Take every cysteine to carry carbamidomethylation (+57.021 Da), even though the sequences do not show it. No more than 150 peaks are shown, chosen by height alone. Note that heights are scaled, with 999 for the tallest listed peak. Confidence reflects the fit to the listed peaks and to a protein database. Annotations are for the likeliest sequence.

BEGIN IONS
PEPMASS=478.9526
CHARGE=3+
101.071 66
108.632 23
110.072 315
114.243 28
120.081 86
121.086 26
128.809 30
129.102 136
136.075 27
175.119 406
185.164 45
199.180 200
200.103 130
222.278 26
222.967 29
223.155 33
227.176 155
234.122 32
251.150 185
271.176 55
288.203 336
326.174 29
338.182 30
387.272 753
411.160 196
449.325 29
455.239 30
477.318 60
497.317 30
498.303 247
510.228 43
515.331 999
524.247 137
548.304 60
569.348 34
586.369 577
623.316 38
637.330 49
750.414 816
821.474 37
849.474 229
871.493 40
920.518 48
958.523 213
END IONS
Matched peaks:
175.12,y1 +R
288.20,y2 +I
387.27,y3 +V
515.33,y4 +Q
586.37,y5 +A
871.49,y8 +ADV
958.52,y9 +S
548.30,y10++ +H
227.18,b2 +LL
477.32,b4 +IH
750.41,b7 +SAD
849.47,b8 +V
920.52,b9 +A
271.18,y2-NH3
497.32,y4-H2O
498.30,y4-NH3
569.35,y5-NH3
199.18,a2
449.33,a4
200.10,AQ internal
223.16,IH-CO internal
251.15,IH internal
338.18,IHS internal
411.16,HSAD internal
101.07,imm. Q
110.07,imm. H
Plausible peptides:
1. LLIHSADVAQVIR	firm, 99%
Elemental formula: C64H111N19O18 | Bond coverage: 10 of 12 | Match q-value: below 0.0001 | Protein: Putative dihydrolipoamide dehydrogenase (NVIE_008480, A0A060HPC7) | Position in protein: 59-71 | Species: Nitrososphaera viennensis

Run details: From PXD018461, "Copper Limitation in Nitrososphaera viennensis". The sample originates from Nitrososphaera viennensis EN76. Experimental condition: strain: EN76; material: cells; treatment: copper limitation (TETA chelator); time: 13 days; extract: TRIzol protein extract. The digesting enzyme was trypsin. Instrument used: Q Exactive Plus. Where isotope peaks gave a fragment's charge, it was converted to its singly charged m/z.